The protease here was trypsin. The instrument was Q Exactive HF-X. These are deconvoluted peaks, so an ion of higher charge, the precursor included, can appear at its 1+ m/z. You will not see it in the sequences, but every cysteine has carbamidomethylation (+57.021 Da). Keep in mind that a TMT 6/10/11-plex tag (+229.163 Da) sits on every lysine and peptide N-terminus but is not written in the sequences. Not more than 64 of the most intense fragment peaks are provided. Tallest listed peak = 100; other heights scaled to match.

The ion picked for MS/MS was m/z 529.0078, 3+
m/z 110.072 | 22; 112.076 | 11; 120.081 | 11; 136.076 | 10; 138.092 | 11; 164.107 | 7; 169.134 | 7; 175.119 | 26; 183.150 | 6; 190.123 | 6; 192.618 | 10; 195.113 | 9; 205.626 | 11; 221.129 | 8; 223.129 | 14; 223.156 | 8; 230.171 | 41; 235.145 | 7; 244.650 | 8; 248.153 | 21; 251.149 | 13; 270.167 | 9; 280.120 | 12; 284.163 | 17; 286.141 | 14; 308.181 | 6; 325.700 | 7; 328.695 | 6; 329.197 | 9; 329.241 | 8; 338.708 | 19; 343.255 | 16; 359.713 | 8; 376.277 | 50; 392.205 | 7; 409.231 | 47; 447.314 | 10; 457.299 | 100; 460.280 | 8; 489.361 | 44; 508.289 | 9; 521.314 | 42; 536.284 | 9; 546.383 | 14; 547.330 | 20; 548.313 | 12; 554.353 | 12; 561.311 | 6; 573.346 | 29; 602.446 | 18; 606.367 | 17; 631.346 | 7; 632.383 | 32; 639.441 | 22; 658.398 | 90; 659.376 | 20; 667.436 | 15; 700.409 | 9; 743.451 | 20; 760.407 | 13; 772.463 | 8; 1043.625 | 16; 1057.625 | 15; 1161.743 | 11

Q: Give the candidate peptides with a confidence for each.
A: LNPINTTLLK - 0.99

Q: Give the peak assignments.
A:
457.299: b2
376.277: y1
489.361: y2
230.171: cleaved tag
639.441: a4
602.446: y3
343.255: b1
667.436: b4
554.353: b3

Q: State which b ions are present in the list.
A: b1, b2, b3 and b4.

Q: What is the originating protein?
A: Protein NDRG3 (NDRG3, Q9UGV2), residues 277 to 286.